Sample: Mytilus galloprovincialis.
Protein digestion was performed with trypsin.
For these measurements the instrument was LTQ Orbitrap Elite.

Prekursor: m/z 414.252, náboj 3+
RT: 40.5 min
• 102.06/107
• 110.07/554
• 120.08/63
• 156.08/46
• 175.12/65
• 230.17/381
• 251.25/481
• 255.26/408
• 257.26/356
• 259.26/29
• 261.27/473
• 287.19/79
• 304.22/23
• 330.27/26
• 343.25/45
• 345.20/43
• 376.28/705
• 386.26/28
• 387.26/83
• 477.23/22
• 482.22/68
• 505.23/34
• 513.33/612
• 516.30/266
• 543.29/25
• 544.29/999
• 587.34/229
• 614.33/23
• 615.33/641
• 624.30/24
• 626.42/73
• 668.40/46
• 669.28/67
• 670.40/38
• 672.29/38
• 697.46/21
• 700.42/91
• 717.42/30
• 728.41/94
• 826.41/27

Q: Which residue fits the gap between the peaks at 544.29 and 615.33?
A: Taking the difference yields 71.04, in agreement with alanine (A), residue mass 71.04.

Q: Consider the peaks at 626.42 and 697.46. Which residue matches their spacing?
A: The match is alanine (A): gap 71.04, residue mass 71.04.

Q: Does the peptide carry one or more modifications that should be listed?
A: Yes. Reportable: a TMT 6/10/11-plex tag on the N-terminus and a TMT 6/10/11-plex tag on K7.

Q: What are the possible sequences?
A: [TMT6plex]-GQEAIHK[TMT6plex]
Confidence: 98%
Could also be: none

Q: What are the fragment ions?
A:
102.06 → imm. E
110.07 → imm. H
230.17 → cleaved tag
287.19 → b1
376.28 → y1
387.26 → a2
513.33 → y2
516.30 → a3
544.29 → b3
587.34 → a4
615.33 → b4
626.42 → y3
697.46 → y4
700.42 → a5
728.41 → b5

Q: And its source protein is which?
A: Nesprin-1 (MGAL_10B088968, A0A8B6F2T3), residues 2888 to 2894.

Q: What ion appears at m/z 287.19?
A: The peak at m/z 287.19 is b1: the first residue (G), charge 1+.

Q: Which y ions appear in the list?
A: y1, y2, y3 and y4.

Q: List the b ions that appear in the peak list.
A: b1, b3, b4 and b5.